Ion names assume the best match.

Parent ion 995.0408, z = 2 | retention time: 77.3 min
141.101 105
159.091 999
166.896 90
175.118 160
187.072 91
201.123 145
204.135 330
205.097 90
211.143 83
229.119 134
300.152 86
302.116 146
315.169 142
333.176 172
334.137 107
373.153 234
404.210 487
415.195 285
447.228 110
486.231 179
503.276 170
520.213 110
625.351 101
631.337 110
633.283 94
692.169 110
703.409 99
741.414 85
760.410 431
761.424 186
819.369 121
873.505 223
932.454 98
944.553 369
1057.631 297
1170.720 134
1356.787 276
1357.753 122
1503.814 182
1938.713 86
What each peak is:
159.091,immonium W
187.072,internal GE
201.123,a2
204.135,y2
205.097,internal FG
229.119,b2
302.116,internal DW
315.169,y3-H2O
333.176,y3
373.153,internal DWA
404.210,y4
415.195,b3
447.228,internal FGEL
486.231,b4
503.276,y5
703.409,y7
760.410,y8
819.369,b7
873.505,y9
932.454,b8
944.553,y10
1057.631,y11
1170.720,y12
1356.787,y14
1503.814,y15
Ranking:
- IDWAFGELLALGSLVAEGK	confident, 99%
PTMs: none | Calculated mass: 1988.0619 Da | Share of listed intensity explained: 78% | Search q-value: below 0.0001 | Source protein: Multifunctional 2-oxoglutarate metabolism enzyme (kgd, P9WIS5) | Residues: 880-898 | Organism: Mycobacterium tuberculosis | Neutral mass: 1988.067 Da

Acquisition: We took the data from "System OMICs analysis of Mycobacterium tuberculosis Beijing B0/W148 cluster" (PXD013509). Sampled organism(s): Mycobacterium tuberculosis. The peptides result from digestion with trypsin. The peptides were measured on Q Exactive.